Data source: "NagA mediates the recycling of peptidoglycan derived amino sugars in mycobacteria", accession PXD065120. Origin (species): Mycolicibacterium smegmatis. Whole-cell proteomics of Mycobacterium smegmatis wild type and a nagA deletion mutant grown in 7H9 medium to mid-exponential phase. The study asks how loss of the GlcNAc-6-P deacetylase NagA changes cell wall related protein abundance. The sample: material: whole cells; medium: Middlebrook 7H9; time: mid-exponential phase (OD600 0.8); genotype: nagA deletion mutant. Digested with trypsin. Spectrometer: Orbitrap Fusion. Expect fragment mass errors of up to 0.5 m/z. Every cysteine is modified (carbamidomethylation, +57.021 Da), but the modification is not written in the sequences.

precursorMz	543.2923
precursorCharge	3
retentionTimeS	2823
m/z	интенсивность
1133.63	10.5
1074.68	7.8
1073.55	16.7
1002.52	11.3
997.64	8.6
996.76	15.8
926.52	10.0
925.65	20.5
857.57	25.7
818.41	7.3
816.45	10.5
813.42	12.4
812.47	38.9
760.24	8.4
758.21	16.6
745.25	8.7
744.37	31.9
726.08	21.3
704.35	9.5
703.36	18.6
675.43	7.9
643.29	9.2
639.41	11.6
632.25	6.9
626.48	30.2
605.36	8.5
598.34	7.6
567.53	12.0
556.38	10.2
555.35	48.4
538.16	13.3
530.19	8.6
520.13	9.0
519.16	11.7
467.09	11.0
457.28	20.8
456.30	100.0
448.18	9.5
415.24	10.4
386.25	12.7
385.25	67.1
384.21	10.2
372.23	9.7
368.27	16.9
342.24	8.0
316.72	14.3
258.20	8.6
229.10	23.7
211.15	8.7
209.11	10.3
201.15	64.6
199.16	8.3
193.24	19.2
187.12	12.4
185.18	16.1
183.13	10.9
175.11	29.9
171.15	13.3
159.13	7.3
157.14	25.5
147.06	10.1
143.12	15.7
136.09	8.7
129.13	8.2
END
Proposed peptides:
  IAM[Oxidation]YHALGEAVAPIR | very strong
Mods: oxidation on M3
Chemical formula: C73H118N20O20S
Calculated mass: 1626.8552 Da
Matched intensity: 60%
Bonds covered: 11 of 14
Protein: NAD(P)H dehydrogenase (quinone) (MSMEG_1735, A0QT69)
Organism: Mycolicibacterium smegmatis
Observed mass: 1626.855 Da
Order taken from the database: M3-Y4, G8-E9, P13-I14
Interpreted peaks: 136.09 (Y immonium), 157.14 (a2 or y1-H2O), 175.11 (y1), 185.18 (b2), 193.24 (y3²⁺), 316.72 (b5²⁺), 368.27 (y3-NH3), 385.25 (y3), 386.25 (y3 iso1), 456.30 (y4), 457.28 (y4 iso1), 555.35 (y5), 556.38 (y5 iso1), 567.53 (y11²⁺), 626.48 (y6), 632.25 (b5), 675.43 (a6), 703.36 (b6), 704.35 (b6 iso1), 758.21 (y14²⁺), 812.47 (y8), 813.42 (y8 iso1), 816.45 (b7), 925.65 (y9), 926.52 (y9 iso1), 996.76 (y10), 997.64 (y10 iso1), 1002.52 (b9), 1073.55 (b10), 1074.68 (b10 iso1), 1133.63 (y11)